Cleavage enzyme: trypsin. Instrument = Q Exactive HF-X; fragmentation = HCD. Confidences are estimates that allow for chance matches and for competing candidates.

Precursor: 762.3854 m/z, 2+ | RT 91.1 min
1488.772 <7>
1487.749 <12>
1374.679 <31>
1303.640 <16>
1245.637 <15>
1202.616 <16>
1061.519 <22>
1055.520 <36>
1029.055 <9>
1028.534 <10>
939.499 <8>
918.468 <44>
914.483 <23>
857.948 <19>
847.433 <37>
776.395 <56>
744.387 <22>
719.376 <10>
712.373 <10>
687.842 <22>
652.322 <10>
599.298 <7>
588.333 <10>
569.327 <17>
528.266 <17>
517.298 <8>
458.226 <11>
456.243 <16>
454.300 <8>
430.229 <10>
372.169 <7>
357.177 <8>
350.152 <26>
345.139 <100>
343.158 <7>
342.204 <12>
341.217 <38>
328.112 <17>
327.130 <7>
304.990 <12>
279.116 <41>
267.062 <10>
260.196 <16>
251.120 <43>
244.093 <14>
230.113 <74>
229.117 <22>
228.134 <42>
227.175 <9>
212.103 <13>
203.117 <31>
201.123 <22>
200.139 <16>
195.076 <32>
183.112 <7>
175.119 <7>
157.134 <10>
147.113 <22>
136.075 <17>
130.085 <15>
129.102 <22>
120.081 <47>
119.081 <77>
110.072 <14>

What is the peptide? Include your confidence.
1. FMAINDLMAELQK (probable)

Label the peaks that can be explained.
120.081 → F immonium
251.120 → a2
279.116 → b2
350.152 → b3
129.102 → y1-H2O
147.113 → y1
1061.519 → y9
130.085 → y1-NH3
1245.637 → y11
588.333 → y5
719.376 → y6
517.298 → y4